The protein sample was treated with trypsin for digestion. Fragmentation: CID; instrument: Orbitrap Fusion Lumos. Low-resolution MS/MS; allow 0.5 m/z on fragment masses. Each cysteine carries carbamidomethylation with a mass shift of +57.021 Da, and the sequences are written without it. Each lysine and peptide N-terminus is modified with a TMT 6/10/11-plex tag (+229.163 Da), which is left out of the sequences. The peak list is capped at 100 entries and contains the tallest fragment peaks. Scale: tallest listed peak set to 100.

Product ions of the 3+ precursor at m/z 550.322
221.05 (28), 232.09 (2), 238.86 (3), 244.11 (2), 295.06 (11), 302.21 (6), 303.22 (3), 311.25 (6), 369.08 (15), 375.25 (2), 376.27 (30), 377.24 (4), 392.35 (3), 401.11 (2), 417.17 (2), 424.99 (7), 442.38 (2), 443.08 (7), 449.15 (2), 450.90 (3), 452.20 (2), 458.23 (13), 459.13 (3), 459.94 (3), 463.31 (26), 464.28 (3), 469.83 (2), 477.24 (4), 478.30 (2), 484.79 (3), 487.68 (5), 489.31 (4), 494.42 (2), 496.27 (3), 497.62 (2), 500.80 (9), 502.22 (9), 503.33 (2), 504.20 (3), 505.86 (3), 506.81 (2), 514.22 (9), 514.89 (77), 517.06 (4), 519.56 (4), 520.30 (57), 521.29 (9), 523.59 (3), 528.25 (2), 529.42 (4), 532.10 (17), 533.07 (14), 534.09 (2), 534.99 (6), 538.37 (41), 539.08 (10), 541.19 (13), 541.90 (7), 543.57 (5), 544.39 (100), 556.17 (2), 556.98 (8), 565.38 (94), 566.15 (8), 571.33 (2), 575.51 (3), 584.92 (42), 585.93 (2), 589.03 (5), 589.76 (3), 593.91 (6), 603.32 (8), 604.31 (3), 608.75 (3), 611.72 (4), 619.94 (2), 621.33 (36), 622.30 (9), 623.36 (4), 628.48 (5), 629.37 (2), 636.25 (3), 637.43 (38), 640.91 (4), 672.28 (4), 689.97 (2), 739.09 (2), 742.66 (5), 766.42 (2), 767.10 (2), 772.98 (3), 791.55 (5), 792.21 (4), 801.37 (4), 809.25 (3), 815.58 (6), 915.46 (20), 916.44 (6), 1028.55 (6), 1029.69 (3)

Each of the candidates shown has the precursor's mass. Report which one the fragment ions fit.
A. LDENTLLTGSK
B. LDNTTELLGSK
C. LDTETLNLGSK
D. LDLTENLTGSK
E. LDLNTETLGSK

The answer is LDLTENLTGSK, option D. Ion matches (b and y): 10 for A, 6 for B, 5 for C, 14 for D and 7 for E.

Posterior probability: 99%
Peak annotations: y_1 = 376.27, y_1 M+1 = 377.24, b_2 or b_6^2 = 458.23, y_2 = 463.31, y_2 M+1 = 464.28, y_3-H2O = 502.22, b_7^2 = 514.89, y_3 = 520.30, y_3 M+1 = 521.29, parent-H2O^3 = 544.39, b_8^2 = 565.38, b_3 = 571.33, b_9-H2O^2 = 584.92, y_4-H2O = 603.32, y_4 = 621.33, y_4 M+1 = 622.30, b_10^2 = 637.43, b_5 = 801.37, b_6 = 915.46, b_6 M+1 = 916.44, b_7 = 1028.55, b_7 M+1 = 1029.69